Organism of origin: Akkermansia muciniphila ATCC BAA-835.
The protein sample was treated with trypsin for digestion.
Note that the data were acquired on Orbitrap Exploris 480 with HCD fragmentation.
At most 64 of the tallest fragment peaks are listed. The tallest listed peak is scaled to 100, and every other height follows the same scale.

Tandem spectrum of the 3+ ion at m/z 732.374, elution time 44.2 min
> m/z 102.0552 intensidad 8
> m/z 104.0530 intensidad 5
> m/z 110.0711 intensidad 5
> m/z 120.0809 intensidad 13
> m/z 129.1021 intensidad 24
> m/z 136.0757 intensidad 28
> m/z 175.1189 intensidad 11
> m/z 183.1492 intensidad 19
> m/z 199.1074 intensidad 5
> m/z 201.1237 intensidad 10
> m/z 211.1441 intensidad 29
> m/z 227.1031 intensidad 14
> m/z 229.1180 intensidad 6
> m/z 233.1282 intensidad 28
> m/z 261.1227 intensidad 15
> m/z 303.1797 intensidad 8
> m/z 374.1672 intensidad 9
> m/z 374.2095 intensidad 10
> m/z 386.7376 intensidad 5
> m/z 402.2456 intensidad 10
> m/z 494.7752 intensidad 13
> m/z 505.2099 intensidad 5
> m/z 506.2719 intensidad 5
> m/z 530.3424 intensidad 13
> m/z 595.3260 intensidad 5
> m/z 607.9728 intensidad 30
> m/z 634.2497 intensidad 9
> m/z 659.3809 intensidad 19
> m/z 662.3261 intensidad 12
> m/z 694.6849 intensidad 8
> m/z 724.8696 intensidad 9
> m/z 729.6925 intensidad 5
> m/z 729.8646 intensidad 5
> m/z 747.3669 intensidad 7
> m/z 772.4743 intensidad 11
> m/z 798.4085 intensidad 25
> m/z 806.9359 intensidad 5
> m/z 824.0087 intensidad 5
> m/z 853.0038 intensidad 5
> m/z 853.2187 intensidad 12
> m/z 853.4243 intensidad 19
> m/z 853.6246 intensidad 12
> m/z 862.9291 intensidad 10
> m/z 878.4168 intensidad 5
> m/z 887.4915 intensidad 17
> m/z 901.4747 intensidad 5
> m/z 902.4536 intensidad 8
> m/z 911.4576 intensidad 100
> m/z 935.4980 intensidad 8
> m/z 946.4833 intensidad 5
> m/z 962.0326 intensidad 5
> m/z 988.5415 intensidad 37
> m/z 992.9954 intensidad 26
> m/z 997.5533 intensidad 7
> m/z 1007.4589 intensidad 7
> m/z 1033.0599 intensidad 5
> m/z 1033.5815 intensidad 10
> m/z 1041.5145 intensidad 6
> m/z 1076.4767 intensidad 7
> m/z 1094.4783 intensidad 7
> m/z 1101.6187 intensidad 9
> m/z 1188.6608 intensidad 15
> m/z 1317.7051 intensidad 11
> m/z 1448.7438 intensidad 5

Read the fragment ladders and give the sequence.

With a charge of 3+, the precursor at m/z 732.374 amounts to 2194.100 Da as a neutral molecule.

y series read C-terminus first; origin at water plus a proton (19.018):
y1 175.1189: +156.1011 = R
y2 303.1797: +128.0608 = Q
y3 402.2456: +99.0659 = V
y4 530.3424: +128.0968 = K
y5 659.3809: +129.0385 = E
y6 772.4743: +113.0934 = L/I
y7 887.4915: +115.0172 = D
y8 988.5415: +101.0500 = T
y9 1101.6187: +113.0772 = L/I
y10 1188.6608: +87.0421 = S
y11 1317.7051: +129.0443 = E
y12 1448.7438: +131.0387 = M
The whole peptide (MH+) lies 746.36 above the last y ion, matching a stretch of undetermined residues

Beginning at a proton (1.007), read the b ions from the N-terminus:
b2 211.1441: +210.1368 = a gap consistent with L/I + P
b3 374.2095: +163.0654 = Y
b? 747.3669: +373.1574 = a stretch of undetermined residues
b? 878.4168: +131.0499 = M
b? 1007.4589: +129.0421 = E
b? 1094.4783: +87.0194 = S

The steps fix <210.1368>Y<373.1574>MESLTDLEKVQR, where a mass stands for residues that they leave open. L = Leu or Ile.

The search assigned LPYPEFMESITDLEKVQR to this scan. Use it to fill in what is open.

- LP: calculated 210.137, observed 210.1368
- PEF: calculated 373.164, observed 373.1574
Its calculated mass is 2194.098 Da, and the precursor gives 2194.100.

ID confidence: 99%
Identified fragments: {"102.0552": "E immonium", "104.0530": "M immonium", "120.0809": "F immonium", "136.0757": "Y immonium", "175.1189": "y1", "183.1492": "a2", "199.1074": "internal PE-CO", "201.1237": "internal SI", "211.1441": "b2", "227.1031": "internal PE", "229.1180": "internal DL", "233.1282": "internal PY-CO", "261.1227": "internal PY", "303.1797": "y2", "374.2095": "b3", "386.7376": "y6++", "402.2456": "y3", "494.7752": "y8++", "505.2099": "internal PEFM", "530.3424": "y4", "607.9728": "y15+++", "634.2497": "internal PEFME", "659.3809": "y5", "662.3261": "y16+++", "724.8696": "y12++", "747.3669": "b6", "772.4743": "y6", "798.4085": "y13++", "862.9291": "y14++", "878.4168": "b7", "887.4915": "y7", "902.4536": "y15-H2O++", "911.4576": "y15++", "988.5415": "y8", "992.9954": "y16++", "1007.4589": "b8", "1041.5145": "y17++", "1076.4767": "b9-H2O", "1094.4783": "b9", "1101.6187": "y9", "1188.6608": "y10", "1317.7051": "y11", "1448.7438": "y12"}